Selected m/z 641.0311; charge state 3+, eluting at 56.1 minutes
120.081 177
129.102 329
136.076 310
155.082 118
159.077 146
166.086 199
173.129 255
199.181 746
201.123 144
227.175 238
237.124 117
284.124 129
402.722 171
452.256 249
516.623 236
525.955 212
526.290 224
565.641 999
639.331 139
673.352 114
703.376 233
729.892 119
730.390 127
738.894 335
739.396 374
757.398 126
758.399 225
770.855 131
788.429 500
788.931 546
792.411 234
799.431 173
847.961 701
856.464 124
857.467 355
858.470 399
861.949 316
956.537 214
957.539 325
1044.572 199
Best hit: LLPGELAKHAVSEGTKAVT (prob. 60%)
Assigned peaks: y8 = 792.411, y16^2 = 799.431, y17^2 +P = 847.961, y17^3 = 565.641, b2 +LL = 227.175, y2-H2O = 201.123, a2 = 199.181, internal-PGE = 284.124

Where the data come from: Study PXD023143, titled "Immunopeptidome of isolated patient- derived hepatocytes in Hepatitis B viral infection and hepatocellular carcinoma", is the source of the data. Material from Homo sapiens was analysed. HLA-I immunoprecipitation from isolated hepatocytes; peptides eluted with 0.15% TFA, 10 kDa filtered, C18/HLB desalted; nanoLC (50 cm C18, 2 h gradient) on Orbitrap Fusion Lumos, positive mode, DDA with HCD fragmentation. Sample conditions: extract: HLA-I bound peptides (immunoprecipitation). There was no protease digestion in this experiment. Mass spectrometer Orbitrap Fusion Lumos, fragmentation HCD.